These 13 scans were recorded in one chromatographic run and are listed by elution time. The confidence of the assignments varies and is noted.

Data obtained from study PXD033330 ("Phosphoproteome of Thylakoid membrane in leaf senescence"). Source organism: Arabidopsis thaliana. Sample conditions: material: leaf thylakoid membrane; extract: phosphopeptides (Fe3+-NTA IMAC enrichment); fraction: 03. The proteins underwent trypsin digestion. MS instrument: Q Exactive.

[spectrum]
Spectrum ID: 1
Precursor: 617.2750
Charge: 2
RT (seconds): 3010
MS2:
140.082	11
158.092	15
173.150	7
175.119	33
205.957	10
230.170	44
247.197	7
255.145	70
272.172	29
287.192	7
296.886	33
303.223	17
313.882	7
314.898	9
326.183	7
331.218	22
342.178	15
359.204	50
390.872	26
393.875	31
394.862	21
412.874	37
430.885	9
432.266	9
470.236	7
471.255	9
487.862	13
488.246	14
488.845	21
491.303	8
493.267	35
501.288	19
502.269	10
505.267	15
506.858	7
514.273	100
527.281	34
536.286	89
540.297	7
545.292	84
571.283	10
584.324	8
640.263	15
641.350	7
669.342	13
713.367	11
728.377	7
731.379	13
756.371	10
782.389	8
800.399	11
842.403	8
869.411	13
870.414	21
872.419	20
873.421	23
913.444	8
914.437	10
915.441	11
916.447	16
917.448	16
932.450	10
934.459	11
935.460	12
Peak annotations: {"y2-NH3+": 255.145, "y3+": 359.204, "cleaved tag": 230.170, "y1+": 175.119, "y2+": 272.172, "b1+": 331.218, "b3-H3PO4+": 501.288, "a1+": 303.223, "y3-NH3+": 342.178, "y1-NH3+": 158.092, "y4+": 488.246, "y5-CH4SO+": 571.283, "b2+": 432.266, "y4-H2O+": 470.236}
Assignment: [TMT6plex]-TTS[Phospho]M[Oxidation]ESPR (probable)

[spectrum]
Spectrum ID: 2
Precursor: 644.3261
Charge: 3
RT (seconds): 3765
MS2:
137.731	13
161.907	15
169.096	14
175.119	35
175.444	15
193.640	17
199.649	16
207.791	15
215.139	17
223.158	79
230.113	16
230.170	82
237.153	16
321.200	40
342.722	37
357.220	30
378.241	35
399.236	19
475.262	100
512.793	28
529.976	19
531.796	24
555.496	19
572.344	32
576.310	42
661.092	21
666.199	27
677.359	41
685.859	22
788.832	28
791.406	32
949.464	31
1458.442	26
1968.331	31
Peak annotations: {"y4+": 475.262, "cleaved tag": 230.170, "y5+": 576.310, "y6+": 677.359, "b4-H3PO4++": 321.200, "y1+": 175.119, "y7+": 791.406, "y9+": 949.464, "b1++": 193.640, "b2++": 237.153, "internal-ATG": 230.113}
Assignment: [TMT6plex]-RSVS[Phospho]AATGTNTTATQR (probable); else [TMT6plex]-RS[Phospho]VSAATGTNTTATQR (outside chance)
The site of the modification is ambiguous.

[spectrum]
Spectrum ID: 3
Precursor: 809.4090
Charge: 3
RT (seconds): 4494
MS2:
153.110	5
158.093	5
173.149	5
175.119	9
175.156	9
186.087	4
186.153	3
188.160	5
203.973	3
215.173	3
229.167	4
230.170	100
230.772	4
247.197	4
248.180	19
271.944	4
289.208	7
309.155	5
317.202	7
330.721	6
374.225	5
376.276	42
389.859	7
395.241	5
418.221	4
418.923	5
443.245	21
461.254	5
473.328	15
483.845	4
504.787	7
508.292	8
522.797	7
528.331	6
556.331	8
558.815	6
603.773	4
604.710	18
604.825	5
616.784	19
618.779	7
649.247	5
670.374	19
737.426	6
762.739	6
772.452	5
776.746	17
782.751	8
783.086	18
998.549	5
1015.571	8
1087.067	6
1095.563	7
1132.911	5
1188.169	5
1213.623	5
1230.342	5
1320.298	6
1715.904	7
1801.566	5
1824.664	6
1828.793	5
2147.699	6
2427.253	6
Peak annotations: {"cleaved tag": 230.170, "y1+": 376.276, "b3-H3PO4+": 443.245, "b6-H3PO4+": 670.374, "prec-H3PO4+++": 776.746, "y6+": 1015.571, "y6++": 508.292, "b4-H3PO4+": 556.331, "b1+": 317.202, "y14+": 1715.904, "a1+": 289.208, "y7++": 558.815, "y3++": 330.721, "y4-NH3+": 772.452, "y8-NH3+": 1213.623, "y4++": 395.241, "y6-NH3+": 998.549, "b2+": 374.225, "internal-GGA": 186.087}
Assignment: [TMT6plex]-SGS[Phospho]IGGAATANNTPEEQRK[TMT6plex] (probable); else [TMT6plex]-SGSIGGAAT[Phospho]ANNTPEEQRK[TMT6plex] (outside chance)
The site of the modification is ambiguous.

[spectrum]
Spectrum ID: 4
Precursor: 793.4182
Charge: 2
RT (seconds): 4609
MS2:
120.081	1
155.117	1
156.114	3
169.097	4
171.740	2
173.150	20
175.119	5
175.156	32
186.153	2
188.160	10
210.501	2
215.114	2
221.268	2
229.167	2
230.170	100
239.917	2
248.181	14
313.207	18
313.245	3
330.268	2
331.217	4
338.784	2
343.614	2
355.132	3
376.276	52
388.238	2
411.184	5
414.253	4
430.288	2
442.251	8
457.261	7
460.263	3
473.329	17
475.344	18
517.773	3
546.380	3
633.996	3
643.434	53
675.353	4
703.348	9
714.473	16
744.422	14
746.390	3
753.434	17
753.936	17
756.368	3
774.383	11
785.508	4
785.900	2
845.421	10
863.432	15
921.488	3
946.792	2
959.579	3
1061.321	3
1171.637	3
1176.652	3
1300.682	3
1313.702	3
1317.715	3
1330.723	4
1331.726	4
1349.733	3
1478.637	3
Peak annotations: {"cleaved tag": 230.170, "y4+": 643.434, "y1+": 376.276, "y2+": 475.344, "y5+": 714.473, "prec-H3PO4++": 744.422, "b6-H3PO4+": 774.383, "b7-H3PO4+": 845.421, "b5-H3PO4+": 703.348, "b2-H2O+": 442.251, "y6+": 785.508, "b1+": 331.217, "b2+": 460.263, "y3+": 546.380, "y8+": 959.579}
Assignment: [TMT6plex]-TES[Phospho]SSAAPAVK[TMT6plex] (uncertain); else [TMT6plex]-T[Phospho]ESSSAAPAVK[TMT6plex] (uncertain)
The site of the modification is ambiguous.

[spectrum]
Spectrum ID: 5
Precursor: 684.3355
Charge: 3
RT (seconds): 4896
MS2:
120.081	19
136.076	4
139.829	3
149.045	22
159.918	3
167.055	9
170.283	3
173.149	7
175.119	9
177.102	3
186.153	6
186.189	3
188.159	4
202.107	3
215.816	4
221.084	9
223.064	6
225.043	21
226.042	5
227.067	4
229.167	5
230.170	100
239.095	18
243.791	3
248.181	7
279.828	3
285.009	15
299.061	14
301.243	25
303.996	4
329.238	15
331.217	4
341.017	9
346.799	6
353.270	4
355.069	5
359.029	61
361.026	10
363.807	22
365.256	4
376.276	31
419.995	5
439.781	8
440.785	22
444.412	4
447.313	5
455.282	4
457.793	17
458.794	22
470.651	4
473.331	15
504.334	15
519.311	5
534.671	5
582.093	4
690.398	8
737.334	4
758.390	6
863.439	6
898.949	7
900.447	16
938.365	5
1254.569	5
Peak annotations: {"cleaved tag": 230.170, "y1+": 376.276, "a1+": 301.243, "immonium F": 120.081, "b1+": 329.238, "y3+": 504.334, "y5+": 690.398, "b6-H3PO4+": 758.390, "y2+": 447.313}
Assignment: [TMT6plex]-VES[Phospho]SSGFRSDGEGAK[TMT6plex] (outside chance); else [TMT6plex]-VESS[Phospho]SGFRSDGEGAK[TMT6plex] (outside chance); else [TMT6plex]-VESSS[Phospho]GFRSDGEGAK[TMT6plex] (outside chance); else [TMT6plex]-VESSSGFRS[Phospho]DGEGAK[TMT6plex] (outside chance)
The site of the modification is ambiguous.

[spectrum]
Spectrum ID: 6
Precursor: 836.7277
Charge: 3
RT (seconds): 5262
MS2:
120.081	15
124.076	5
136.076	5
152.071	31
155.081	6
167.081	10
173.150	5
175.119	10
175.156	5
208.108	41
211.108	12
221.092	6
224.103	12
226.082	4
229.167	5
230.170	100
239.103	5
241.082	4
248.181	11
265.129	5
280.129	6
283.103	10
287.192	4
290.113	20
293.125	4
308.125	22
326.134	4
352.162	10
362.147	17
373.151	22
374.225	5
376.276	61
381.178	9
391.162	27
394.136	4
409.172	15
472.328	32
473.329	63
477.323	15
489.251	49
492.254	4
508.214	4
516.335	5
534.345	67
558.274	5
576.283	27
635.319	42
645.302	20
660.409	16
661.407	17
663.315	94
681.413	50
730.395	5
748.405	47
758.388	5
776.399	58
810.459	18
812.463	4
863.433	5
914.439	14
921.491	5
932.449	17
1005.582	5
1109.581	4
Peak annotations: {"cleaved tag": 230.170, "b5+": 663.315, "y3+": 534.345, "y1+": 376.276, "b6+": 776.399, "y4+": 681.413, "b3+": 489.251, "a6+": 748.405, "a5+": 635.319, "b4+": 576.283, "b5-H2O+": 645.302, "y5+": 810.459, "b8-H3PO4+": 932.449, "immonium F": 120.081, "y2+": 477.323, "internal-PG": 155.081, "b2+": 374.225, "b6-H2O+": 758.388, "y6-NH3+": 921.491, "b7+": 863.433, "y3-H2O+": 516.335, "b4-H2O+": 558.274, "y8+": 1109.581, "b1+": 287.192}
Assignment: [TMT6plex]-GSDSSLSS[Phospho]PGSQGNQEFGTK[TMT6plex] (probable)

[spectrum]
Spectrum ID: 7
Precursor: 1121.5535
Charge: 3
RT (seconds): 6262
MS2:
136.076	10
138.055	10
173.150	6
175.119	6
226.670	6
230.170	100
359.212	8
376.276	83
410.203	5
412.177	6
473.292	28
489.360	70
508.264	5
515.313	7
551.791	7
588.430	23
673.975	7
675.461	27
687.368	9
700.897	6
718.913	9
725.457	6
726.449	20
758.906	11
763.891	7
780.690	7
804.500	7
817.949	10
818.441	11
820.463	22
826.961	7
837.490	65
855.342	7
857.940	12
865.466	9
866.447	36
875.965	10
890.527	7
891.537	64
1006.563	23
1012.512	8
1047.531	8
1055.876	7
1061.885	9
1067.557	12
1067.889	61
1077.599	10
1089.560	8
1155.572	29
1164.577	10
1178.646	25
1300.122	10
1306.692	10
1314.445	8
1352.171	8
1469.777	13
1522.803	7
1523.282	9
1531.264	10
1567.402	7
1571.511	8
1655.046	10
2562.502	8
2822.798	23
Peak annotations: {"cleaved tag": 230.170, "y1+": 376.276, "y2+": 489.360, "b5-H3PO4+": 837.490, "y6+": 891.537, "y4+": 675.461, "y9+": 1178.646, "y7+": 1006.563, "y3+": 588.430, "y11+": 1469.777, "y10+": 1306.692, "immonium Y": 136.076, "y8+": 1077.599, "b1+": 359.212, "y5+": 804.500, "b2+": 515.313, "b11-H2O++": 763.891, "internal-PPTN": 410.203}
Assignment: [TMT6plex]-ERPRS[Phospho]PPTNSLSM[Oxidation]DYQTADSESVLK[TMT6plex] (uncertain); else [TMT6plex]-ERPRSPPTNSLS[Phospho]M[Oxidation]DYQTADSESVLK[TMT6plex] (outside chance); else [TMT6plex]-ERPRSPPTNS[Phospho]LSM[Oxidation]DYQTADSESVLK[TMT6plex] (outside chance)
The site of the modification is ambiguous.

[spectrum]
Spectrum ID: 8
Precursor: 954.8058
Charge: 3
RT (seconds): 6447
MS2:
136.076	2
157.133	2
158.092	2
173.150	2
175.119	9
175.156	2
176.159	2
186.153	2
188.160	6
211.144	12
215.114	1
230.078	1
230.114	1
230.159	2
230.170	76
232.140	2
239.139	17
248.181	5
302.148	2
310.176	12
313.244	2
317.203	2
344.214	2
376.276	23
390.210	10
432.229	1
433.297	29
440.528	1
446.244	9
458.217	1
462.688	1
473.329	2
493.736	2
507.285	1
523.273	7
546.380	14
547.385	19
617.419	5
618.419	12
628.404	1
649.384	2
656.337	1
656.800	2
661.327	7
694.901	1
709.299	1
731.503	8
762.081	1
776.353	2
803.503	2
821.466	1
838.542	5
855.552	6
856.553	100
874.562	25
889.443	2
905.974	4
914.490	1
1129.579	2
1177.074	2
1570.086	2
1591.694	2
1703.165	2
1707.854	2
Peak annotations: {"cleaved tag": 230.170, "y4+": 390.210, "y1+": 175.119, "b2+": 446.244, "y10++": 523.273, "y7+": 661.327, "y1-NH3+": 158.092, "y2+": 232.140, "b3+": 803.503, "y8+": 776.353, "y3-NH3+": 302.148, "b9++": 694.901, "y2-NH3+": 215.114, "y9-NH3++": 458.217}
Assignment: [TMT6plex]-TDK[TMT6plex]PFGINGS[Phospho]M[Oxidation]DLRDGVDASGR (probable)

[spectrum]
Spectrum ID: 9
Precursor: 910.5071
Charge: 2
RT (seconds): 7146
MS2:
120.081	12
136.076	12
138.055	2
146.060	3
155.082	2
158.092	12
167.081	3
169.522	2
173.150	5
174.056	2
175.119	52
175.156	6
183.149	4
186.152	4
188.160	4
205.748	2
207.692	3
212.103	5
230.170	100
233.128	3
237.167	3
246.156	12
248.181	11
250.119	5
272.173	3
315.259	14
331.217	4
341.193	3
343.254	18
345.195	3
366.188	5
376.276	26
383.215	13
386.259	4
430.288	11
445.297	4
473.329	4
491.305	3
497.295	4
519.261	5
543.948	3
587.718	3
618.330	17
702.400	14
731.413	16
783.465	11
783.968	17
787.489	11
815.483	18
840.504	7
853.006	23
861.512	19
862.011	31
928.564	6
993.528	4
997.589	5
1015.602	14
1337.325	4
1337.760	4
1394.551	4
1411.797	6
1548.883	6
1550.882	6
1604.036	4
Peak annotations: {"cleaved tag": 230.170, "y1+": 175.119, "prec-H3PO4++ iso1": 862.011, "prec-H3PO4++": 861.512, "b1+": 343.254, "b6+": 815.483, "a1+": 315.259, "b8+": 1015.602, "b5+": 702.400, "y1-NH3+": 158.092, "b2+": 430.288, "a6+": 787.489, "b7+": 928.564, "b8-H2O+": 997.589, "y2+": 331.217, "y4-H3PO4+": 497.295}
Assignment: [TMT6plex]-LSSQGLLSPIPS[Phospho]RR (probable)

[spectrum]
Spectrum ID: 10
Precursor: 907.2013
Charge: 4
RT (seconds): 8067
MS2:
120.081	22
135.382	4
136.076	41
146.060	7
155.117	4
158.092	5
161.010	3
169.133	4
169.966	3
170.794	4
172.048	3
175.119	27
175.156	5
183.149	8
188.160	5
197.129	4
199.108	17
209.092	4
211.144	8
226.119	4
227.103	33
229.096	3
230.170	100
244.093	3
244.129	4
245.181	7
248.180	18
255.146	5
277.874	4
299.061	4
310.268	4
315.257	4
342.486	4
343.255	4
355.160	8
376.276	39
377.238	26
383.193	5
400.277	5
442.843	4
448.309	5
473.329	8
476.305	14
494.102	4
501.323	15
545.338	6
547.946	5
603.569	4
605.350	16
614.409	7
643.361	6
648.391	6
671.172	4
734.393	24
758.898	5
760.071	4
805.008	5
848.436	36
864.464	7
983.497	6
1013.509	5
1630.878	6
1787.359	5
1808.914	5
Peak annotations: {"cleaved tag": 230.170, "immonium Y": 136.076, "b5+": 848.436, "y1+": 175.119, "b1+": 377.238, "b4+": 734.393, "immonium F": 120.081, "b3+": 605.350, "y6++": 501.323, "b2+": 476.305, "internal-PEQ": 355.160, "y11-H3PO4++": 758.898, "y1-NH3+": 158.092, "a2+": 448.309}
Assignment: [TMT6plex]-FVEENYPLPEQPEPLS[Phospho]EDDSVK[TMT6plex]ELQR (uncertain); else [TMT6plex]-FVEENYPLPEQPEPLSEDDS[Phospho]VK[TMT6plex]ELQR (uncertain)
The site of the modification is ambiguous.

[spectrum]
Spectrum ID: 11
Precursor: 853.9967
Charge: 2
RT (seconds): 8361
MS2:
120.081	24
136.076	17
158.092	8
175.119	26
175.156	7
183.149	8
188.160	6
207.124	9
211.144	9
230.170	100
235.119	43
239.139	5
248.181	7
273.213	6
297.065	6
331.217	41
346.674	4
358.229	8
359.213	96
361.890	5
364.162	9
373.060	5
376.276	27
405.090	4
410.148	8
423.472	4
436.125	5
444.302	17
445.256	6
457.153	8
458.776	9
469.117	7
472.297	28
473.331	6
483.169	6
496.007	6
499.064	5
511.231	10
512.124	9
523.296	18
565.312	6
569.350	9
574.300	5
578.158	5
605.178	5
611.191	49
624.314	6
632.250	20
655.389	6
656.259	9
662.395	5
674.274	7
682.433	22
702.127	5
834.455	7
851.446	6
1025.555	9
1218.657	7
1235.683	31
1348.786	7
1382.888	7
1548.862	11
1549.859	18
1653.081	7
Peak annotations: {"cleaved tag": 230.170, "b1+": 359.213, "a1+": 331.217, "y10+": 1235.683, "b2+": 472.297, "y1+": 175.119, "immonium F": 120.081, "b4+": 682.433, "b7++": 523.296, "a2+": 444.302, "internal-PHEF": 511.231, "y8+": 1025.555, "internal-PHE": 364.162, "b3+": 569.350, "b6++": 458.776, "y1-NH3+": 158.092, "y11+": 1348.786, "y10-NH3+": 1218.657, "internal-PLPH": 445.256, "internal-PHEFI": 624.314, "internal-PLPHE": 574.300, "y5+": 662.395}
Assignment: [TMT6plex]-EIPLPHEFILNR (secure)

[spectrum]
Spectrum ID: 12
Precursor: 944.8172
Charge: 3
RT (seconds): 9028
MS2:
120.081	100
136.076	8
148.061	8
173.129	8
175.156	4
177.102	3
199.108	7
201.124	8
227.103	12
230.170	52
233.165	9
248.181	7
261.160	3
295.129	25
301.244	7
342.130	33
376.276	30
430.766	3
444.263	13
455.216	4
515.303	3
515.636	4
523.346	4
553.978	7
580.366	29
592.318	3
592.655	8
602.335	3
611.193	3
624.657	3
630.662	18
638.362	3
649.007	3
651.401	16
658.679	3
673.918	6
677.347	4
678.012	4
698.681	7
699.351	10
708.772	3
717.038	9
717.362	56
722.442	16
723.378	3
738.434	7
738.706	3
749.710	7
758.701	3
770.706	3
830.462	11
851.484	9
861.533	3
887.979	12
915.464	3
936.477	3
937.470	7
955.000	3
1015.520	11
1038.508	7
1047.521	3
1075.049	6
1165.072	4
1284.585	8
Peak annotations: {"immonium F": 120.081, "b5+": 717.362, "cleaved tag": 230.170, "internal-DPE": 342.130, "y1+": 376.276, "y3+": 580.366, "y5+": 722.442, "y4+": 651.401, "b2+": 444.263, "internal-PE": 227.103, "b5-H2O+": 699.351, "y6+": 851.484, "b10+": 1284.585, "a1+": 301.244, "internal-PE-CO": 199.108, "y2+": 523.346, "internal-PEDL": 455.216, "b4+": 602.335, "b3+": 515.303, "y15-H2O++": 936.477}
Assignment: [TMT6plex]-VDASDPEPEDLIDDQLEAAGFK[TMT6plex] (secure)

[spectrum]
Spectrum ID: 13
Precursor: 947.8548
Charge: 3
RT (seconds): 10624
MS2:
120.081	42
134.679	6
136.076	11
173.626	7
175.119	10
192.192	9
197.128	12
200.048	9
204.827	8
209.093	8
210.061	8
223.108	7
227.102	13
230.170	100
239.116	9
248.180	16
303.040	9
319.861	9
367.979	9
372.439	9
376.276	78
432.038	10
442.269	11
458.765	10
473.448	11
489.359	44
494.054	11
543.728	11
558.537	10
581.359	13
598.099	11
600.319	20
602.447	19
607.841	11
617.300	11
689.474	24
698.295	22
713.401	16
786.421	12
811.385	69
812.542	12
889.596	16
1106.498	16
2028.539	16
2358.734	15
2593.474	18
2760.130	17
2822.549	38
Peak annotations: {"cleaved tag": 230.170, "y1+": 376.276, "b5+": 811.385, "y2+": 489.359, "immonium F": 120.081, "y4+": 689.474, "b4+": 698.295, "b4-H3PO4+": 600.319, "y3+": 602.447, "b5-H3PO4+": 713.401, "y6+": 889.596, "b8-H2O+": 1106.498, "internal-PE": 227.102, "internal-QISL": 442.269, "internal-PE-H2O": 209.093}
Assignment: [TMT6plex]-SS[Phospho]VDLPESVGVFGQQISLSLLK[TMT6plex] (favoured); else [TMT6plex]-S[Phospho]SVDLPESVGVFGQQISLSLLK[TMT6plex] (outside chance)
The site of the modification is ambiguous.